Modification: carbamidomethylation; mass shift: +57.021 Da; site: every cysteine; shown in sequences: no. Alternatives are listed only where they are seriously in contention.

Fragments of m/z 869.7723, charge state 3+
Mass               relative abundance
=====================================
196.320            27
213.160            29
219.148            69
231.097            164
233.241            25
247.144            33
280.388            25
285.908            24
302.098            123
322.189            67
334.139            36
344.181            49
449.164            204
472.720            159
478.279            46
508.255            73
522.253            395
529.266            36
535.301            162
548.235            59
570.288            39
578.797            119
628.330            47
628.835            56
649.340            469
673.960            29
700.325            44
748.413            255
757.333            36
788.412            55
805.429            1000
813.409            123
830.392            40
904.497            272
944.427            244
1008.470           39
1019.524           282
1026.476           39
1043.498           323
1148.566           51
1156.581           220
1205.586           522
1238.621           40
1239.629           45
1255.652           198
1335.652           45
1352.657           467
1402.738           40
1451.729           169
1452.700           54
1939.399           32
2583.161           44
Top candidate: TELKNDENVLVFGEDVGVNGGVFR - 99%
Elemental formula: C114H179N31O39
Monoisotopic mass: 2606.2976 Da
Precursor error: -1.0 ppm
Bonds covered: 17 of 23
Protein: Pyruvate dehydrogenase E1 component subunit beta (pdhB, P21882)
Species: Bacillus subtilis
Measured neutral mass: 2606.295 Da
Residues whose order the peaks leave open: T1-E2, K4-E7, G21-V22, F23-R24
Peak assignments:
805.429 y8
1205.586 y12
649.340 y6
1352.657 y13
522.253 b9++
1043.498 b9
1019.524 y10
904.497 y9
748.413 y7
944.427 b8
1156.581 b10
449.164 internal FGED
1255.652 b11
1451.729 y14
231.097 b2
535.301 y5
472.720 b8++
302.098 internal GED
578.797 b10++
219.148 internal VF-CO
322.189 y2
628.835 b11++ isotope
788.412 y8-NH3
1148.566 y11
344.181 b3
628.330 b11++
478.279 y4
1239.629 b11-NH3 isotope
830.392 b7
1238.621 b11-NH3
570.288 b10-NH3++
1026.476 b9-NH3
334.139 internal FGE
247.144 internal VF
213.160 internal VL

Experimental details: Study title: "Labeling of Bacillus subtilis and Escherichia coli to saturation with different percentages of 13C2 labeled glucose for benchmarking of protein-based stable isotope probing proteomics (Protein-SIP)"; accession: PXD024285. Organisms in this study: Escherichia coli and Bacillus subtilis subsp. subtilis 6051-HGW. Experimental condition: strain: ATCC 6051; material: cells; medium: Bacillus minimal medium with glucose; treatment: glucose-2-13C labeling; dose: 0% 13C2 glucose (natural abundance). The protease here was trypsin. Note that the data were acquired on Q Exactive Plus with HCD fragmentation.